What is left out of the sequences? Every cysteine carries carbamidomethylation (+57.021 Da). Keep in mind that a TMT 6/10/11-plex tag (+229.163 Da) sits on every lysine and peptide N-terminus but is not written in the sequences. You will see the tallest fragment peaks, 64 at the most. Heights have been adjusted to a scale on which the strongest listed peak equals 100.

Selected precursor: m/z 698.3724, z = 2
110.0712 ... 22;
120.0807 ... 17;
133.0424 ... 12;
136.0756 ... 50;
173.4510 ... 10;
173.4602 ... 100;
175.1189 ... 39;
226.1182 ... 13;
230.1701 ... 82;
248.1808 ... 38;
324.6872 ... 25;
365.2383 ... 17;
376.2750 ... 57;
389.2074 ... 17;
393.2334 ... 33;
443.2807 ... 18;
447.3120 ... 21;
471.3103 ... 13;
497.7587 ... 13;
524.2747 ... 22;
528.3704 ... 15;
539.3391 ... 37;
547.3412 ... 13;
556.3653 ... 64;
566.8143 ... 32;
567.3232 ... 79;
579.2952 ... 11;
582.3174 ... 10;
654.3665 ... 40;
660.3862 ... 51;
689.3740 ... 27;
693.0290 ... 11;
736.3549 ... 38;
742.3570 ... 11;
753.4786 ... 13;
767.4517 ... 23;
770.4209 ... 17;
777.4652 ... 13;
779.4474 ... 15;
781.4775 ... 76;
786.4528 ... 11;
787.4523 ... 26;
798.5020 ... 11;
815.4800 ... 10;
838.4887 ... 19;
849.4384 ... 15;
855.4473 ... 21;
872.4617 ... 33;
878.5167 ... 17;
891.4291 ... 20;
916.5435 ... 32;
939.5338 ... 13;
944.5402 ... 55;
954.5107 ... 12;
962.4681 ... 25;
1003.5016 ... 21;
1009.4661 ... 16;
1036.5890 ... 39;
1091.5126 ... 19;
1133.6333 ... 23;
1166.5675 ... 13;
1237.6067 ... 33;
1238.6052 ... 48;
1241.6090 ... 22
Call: YMPDICVIR (confidence 99%)
PTMs: only the fixed ones | Molecular formula: C59[13C]4H103N14[15N]O16S2 | Calculated monoisotopic mass: 1394.7253 Da | Share of listed intensity explained: 25% | Order taken from the database: P3-D4, V7-I8
Marked peaks:
imm(C(cam))	133.0424
imm(Y)	136.0756
y1	175.1189
whole tag	230.1701
a1	365.2383
b1	393.2334
b2	524.2747
y5	660.3862
b4	736.3549
b5	849.4384
y7-NH3	855.4473
y7	872.4617
y8	1003.5016
b6	1009.4661

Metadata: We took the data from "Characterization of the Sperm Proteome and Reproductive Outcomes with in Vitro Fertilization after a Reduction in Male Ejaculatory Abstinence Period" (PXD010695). Organism: Homo sapiens. Recorded for this sample: material: sperm from semen; clinical group: normal. The digestion used trypsin. Instrument and fragmentation method: Orbitrap Fusion, HCD.